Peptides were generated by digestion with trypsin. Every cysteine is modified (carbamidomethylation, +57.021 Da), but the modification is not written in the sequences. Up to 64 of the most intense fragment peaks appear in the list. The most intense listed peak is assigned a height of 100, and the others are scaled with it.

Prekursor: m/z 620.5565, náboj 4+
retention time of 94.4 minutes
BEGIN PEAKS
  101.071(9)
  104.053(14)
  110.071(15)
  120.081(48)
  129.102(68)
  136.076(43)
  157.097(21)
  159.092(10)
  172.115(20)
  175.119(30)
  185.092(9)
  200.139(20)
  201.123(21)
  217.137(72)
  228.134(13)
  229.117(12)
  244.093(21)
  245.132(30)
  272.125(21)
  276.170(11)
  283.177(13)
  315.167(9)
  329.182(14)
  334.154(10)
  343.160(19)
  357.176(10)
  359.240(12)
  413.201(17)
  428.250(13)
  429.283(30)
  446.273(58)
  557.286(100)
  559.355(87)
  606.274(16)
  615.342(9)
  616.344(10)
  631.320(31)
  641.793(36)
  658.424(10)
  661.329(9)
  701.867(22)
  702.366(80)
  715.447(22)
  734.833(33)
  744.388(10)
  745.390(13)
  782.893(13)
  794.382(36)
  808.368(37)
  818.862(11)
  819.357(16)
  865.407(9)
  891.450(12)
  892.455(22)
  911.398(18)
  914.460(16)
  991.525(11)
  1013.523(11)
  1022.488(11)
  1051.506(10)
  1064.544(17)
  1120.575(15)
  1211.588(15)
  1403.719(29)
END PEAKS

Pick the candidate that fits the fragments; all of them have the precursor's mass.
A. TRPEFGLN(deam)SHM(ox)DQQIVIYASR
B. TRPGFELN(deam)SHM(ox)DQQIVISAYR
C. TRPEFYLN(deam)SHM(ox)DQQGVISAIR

C - TRPEFYLN(deam)SHM(ox)DQQGVISAIR.

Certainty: 85%
Close rivals: TRPEFYLN(deam)SH(ox)MDQQGVISAIR 5%; TRPEFYLNSHM(ox)DQ(deam)QGVISAIR 5%
Explained peaks for the leading candidate: immonium Q at 101.07, immonium M at 104.05, immonium H at 110.07, immonium F at 120.08, immonium Y at 136.08, y1+ at 175.12, y3+ at 359.24, y4+ at 446.27, y5+ at 559.36, b5+ at 631.32, y6+ at 658.42, y7+ at 715.45, b6+ at 794.38, b13++ at 818.86, b13++ 13C at 819.36, b15++ at 911.40, b8+ at 1022.49